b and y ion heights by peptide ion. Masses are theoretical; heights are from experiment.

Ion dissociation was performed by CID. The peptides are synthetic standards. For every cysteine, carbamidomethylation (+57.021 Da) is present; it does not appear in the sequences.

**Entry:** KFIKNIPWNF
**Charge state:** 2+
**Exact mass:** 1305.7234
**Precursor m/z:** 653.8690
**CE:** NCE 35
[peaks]
563.2612;1.00 = y(4)+
571.3295;0.67 = b(9)++
744.4767;0.62 = b(6)+
631.3926;0.23 = b(5)+
1178.6357;0.20 = y(9)+
1027.6088;0.14 = b(8)+
1031.5673;0.12 = y(8)+
918.4832;0.09 = y(7)+
517.3497;0.08 = b(4)+
514.3080;0.08 = b(8)++
389.2547;0.07 = b(3)+
676.3453;0.06 = y(5)+
280.1292;0.06 = y(2)+
841.5294;0.05 = b(7)+
589.8215;0.04 = y(9)++
1141.6517;0.04 = b(9)+
276.1707;0.04 = b(2)+
466.2085;0.03 = y(3)+
790.3882;0.01 = y(6)+
516.2873;0.01 = y(8)++
316.2000;0.01 = b(5)++

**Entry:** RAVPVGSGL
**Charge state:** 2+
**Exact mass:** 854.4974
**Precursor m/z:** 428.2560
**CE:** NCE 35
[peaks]
529.2980;1.00 = y(6)+
327.2139;0.97 = b(3)+
667.3886;0.71 = b(7)+
523.3351;0.63 = b(5)+
724.4100;0.61 = b(8)+
333.1768;0.39 = y(4)+
189.1234;0.36 = y(2)+
580.3566;0.20 = b(6)+
362.7086;0.14 = b(8)++
276.1554;0.13 = y(3)+
334.1979;0.10 = b(7)++
132.1019;0.09 = y(1)+
228.1455;0.02 = b(2)+
628.3665;0.02 = y(7)+
290.6819;0.01 = b(6)++
262.1712;0.01 = b(5)++
212.6370;0.01 = b(4)++
424.2667;0.01 = b(4)+
432.2453;0.01 = y(5)+
699.4036;0.01 = y(8)+

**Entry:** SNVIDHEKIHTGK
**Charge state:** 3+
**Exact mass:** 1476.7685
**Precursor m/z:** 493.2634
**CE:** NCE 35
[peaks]
638.8541;1.00 = y(11)++
589.3198;0.52 = y(10)++
202.0822;0.28 = b(2)+
532.7778;0.18 = y(9)++
475.2643;0.16 = y(8)++
301.1506;0.11 = b(3)+
666.3206;0.08 = b(6)+
666.3387;0.08 = b(12)++
695.8755;0.07 = y(12)++
442.2408;0.03 = y(4)+
555.3250;0.03 = y(5)+
305.1819;0.03 = y(3)+
587.3042;0.03 = b(10)++
342.2136;0.02 = y(6)++
683.4199;0.02 = y(6)+
406.7349;0.02 = y(7)++
414.2347;0.01 = b(4)+
278.1661;0.01 = y(5)++
462.2327;0.01 = b(8)++
529.2617;0.01 = b(5)+
398.1852;0.01 = b(7)++
204.1343;0.01 = y(2)+
221.6241;0.01 = y(4)++
795.3632;0.01 = b(7)+
518.7747;0.01 = b(9)++
812.4625;0.01 = y(7)+
333.6639;0.01 = b(6)++
923.4581;0.01 = b(8)+
147.1128;0.01 = y(1)+
949.5214;0.01 = y(8)+
1064.5483;0.01 = y(9)+
1036.5422;0.01 = b(9)+
153.0946;0.01 = y(3)++
1177.6324;0.01 = y(10)+

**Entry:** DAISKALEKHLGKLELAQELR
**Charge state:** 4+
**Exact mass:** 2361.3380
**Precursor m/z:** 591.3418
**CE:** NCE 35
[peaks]
688.4039;1.00 = y(18)+++
545.3042;0.85 = y(4)+
545.3139;0.85 = b(15)+++
469.6087;0.79 = y(12)+++
578.8379;0.58 = y(10)++
703.9094;0.57 = y(12)++
616.3413;0.45 = y(5)+
616.6949;0.45 = y(16)+++
583.0086;0.40 = b(16)+++
692.3880;0.33 = b(19)+++
547.3036;0.29 = b(10)++
729.4254;0.28 = y(6)+
512.3070;0.27 = y(13)+++
288.2030;0.26 = y(2)+
659.3932;0.23 = y(17)+++
635.3799;0.22 = y(11)++
726.0986;0.19 = y(19)+++
696.4039;0.17 = b(13)++
956.5411;0.17 = b(9)+
828.4462;0.15 = b(8)+
555.3212;0.14 = y(14)+++
606.6876;0.13 = b(17)+++
417.2456;0.13 = y(3)+
858.4680;0.09 = y(7)+
699.4036;0.09 = b(7)+
752.9459;0.08 = b(14)++
550.3271;0.08 = y(9)++
486.2797;0.07 = y(8)++
730.0827;0.07 = b(20)+++
817.4672;0.07 = b(15)++
649.3738;0.07 = b(18)+++
749.7776;0.07 = y(20)+++
632.3564;0.06 = b(12)++
889.0201;0.06 = y(15)++
767.9568;0.06 = y(13)++
300.1554;0.06 = b(3)+
909.5278;0.06 = b(17)++
874.0093;0.05 = b(16)++
924.5387;0.05 = y(16)++
502.2997;0.05 = b(14)+++
832.4781;0.04 = y(14)++
187.0713;0.04 = b(2)+
971.5520;0.04 = y(8)+
175.1190;0.03 = y(1)+
386.2277;0.02 = y(10)+++
421.9067;0.02 = b(12)+++
387.1874;0.02 = b(4)+
402.8995;0.02 = b(11)+++
365.2049;0.02 = b(10)+++
365.2163;0.02 = y(6)++
973.5571;0.02 = b(18)++
586.3195;0.02 = b(6)+
1156.6685;0.02 = y(10)+
273.1557;0.01 = y(4)++
414.7267;0.01 = b(8)++
258.1448;0.01 = b(5)++
1206.6841;0.01 = b(11)+
350.2054;0.01 = b(7)++
209.1264;0.01 = y(3)++
367.2205;0.01 = y(9)+++
1269.7526;0.01 = y(11)+
1099.6470;0.01 = y(9)+
1094.6205;0.01 = b(20)++
988.5862;0.01 = y(17)++
1263.7056;0.01 = b(12)+

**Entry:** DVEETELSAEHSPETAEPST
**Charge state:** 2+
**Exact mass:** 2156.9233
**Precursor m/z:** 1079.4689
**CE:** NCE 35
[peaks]
1854.7876;1.00 = b(17)+
1725.7450;0.34 = b(16)+
927.8974;0.21 = b(17)++
1019.9398;0.12 = b(19)++
1553.6602;0.11 = b(14)+
918.4051;0.11 = y(9)+
433.1929;0.10 = y(4)+
1342.5757;0.09 = y(13)+
1327.5648;0.08 = b(12)+
1654.7079;0.08 = b(15)+
831.3730;0.06 = y(8)+
1255.5437;0.06 = y(12)+
304.1503;0.06 = y(3)+
1055.4640;0.05 = y(10)+
1184.5066;0.05 = y(11)+
1240.5328;0.05 = b(11)+
816.3622;0.04 = b(7)+
863.3761;0.04 = b(16)++
903.3942;0.04 = b(8)+
976.4238;0.04 = b(18)++
1021.9554;0.04 = y(19)++
1455.6598;0.03 = y(14)+
605.2777;0.03 = y(6)+
827.8575;0.03 = b(15)++
1103.4739;0.02 = b(10)+
703.2781;0.02 = b(6)+
972.4213;0.02 = y(18)++
974.4313;0.01 = b(9)+
528.2357;0.01 = y(10)++
843.3787;0.01 = y(16)++
504.2300;0.01 = y(5)+
1584.7024;0.01 = y(15)+
1685.7501;0.01 = y(16)+
734.3203;0.01 = y(7)+
907.9000;0.01 = y(17)++
1424.6176;0.01 = b(13)+
473.1878;0.01 = b(4)+
574.2355;0.01 = b(5)+
777.3337;0.01 = b(14)++
344.1452;0.01 = b(3)+
728.3336;0.01 = y(14)++
671.7915;0.01 = y(13)++
628.2755;0.01 = y(12)++
1814.7926;0.01 = y(17)+
664.2861;0.01 = b(12)++

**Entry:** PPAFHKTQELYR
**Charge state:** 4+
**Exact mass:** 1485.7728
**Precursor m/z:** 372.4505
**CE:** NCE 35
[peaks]
463.9140;1.00 = y(11)+++
338.1823;0.36 = y(2)+
451.2664;0.16 = y(3)+
518.7642;0.11 = b(9)++
469.2587;0.11 = y(7)++
454.2429;0.07 = b(8)++
383.8732;0.07 = b(10)+++
346.1785;0.06 = b(9)+++
611.3224;0.06 = y(9)++
275.6423;0.05 = b(5)++
358.8612;0.05 = y(8)+++
431.5630;0.04 = y(10)+++
413.2183;0.04 = b(4)+
537.7881;0.04 = y(8)++
646.8409;0.04 = y(10)++
226.1368;0.03 = y(3)++
580.3090;0.03 = y(4)+
175.1190;0.02 = y(1)+
303.1643;0.02 = b(8)+++
266.1499;0.02 = b(3)+
550.2772;0.01 = b(5)+
438.2277;0.01 = b(11)+++
575.3062;0.01 = b(10)++
169.5948;0.01 = y(2)++
405.2112;0.01 = y(6)++
313.1749;0.01 = y(7)+++
809.4152;0.01 = y(6)+
260.4781;0.01 = b(7)+++
195.1128;0.01 = b(2)+
708.3675;0.01 = y(5)+
678.3722;0.01 = b(6)+
937.5101;0.01 = y(7)+
695.3673;0.01 = y(11)++

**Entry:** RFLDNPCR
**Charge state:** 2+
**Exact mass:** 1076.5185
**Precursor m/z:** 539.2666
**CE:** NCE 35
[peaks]
532.2878;1.00 = b(4)+
546.2453;0.64 = y(4)+
646.3307;0.16 = b(5)+
921.4247;0.10 = y(7)+
903.4141;0.08 = b(7)+
432.2024;0.07 = y(3)+
175.1190;0.05 = y(1)+
372.1954;0.05 = b(6)++
661.2722;0.04 = y(5)+
417.2609;0.04 = b(3)+
774.3563;0.04 = y(6)+
452.2107;0.02 = b(7)++
461.2160;0.02 = y(7)++
335.1496;0.02 = y(2)+
743.3835;0.02 = b(6)+
304.1768;0.02 = b(2)+
331.1398;0.01 = y(5)++

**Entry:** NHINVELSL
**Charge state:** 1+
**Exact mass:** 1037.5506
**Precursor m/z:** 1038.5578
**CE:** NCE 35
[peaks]
820.4312;1.00 = b(7)+
907.4632;0.72 = b(8)+
707.3471;0.56 = b(6)+
578.3045;0.41 = b(5)+
365.1932;0.15 = b(3)+
479.2361;0.09 = b(4)+
924.5149;0.06 = y(8)+
787.4560;0.05 = y(7)+
674.3719;0.02 = y(6)+
560.3290;0.02 = y(5)+
461.2606;0.02 = y(4)+

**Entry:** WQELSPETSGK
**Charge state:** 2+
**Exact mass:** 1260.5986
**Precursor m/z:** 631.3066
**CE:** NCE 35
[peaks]
947.4680;1.00 = y(9)+
705.3414;0.44 = y(7)+
618.3093;0.41 = y(6)+
818.4254;0.33 = y(8)+
315.1452;0.30 = b(2)+
444.1878;0.19 = b(3)+
557.2719;0.14 = b(4)+
1058.4789;0.06 = b(9)+
644.3038;0.05 = b(5)+
392.2140;0.05 = y(4)+
538.2669;0.04 = y(10)++
204.1343;0.03 = y(2)+
1075.5266;0.03 = y(10)+
291.1663;0.02 = y(3)+
971.4469;0.02 = b(8)+
870.3992;0.01 = b(7)+
521.2566;0.01 = y(5)+
1115.5004;0.01 = b(10)+
353.1743;0.01 = y(7)++
741.3566;0.01 = b(6)+
309.6583;0.01 = y(6)++
261.1319;0.01 = y(5)++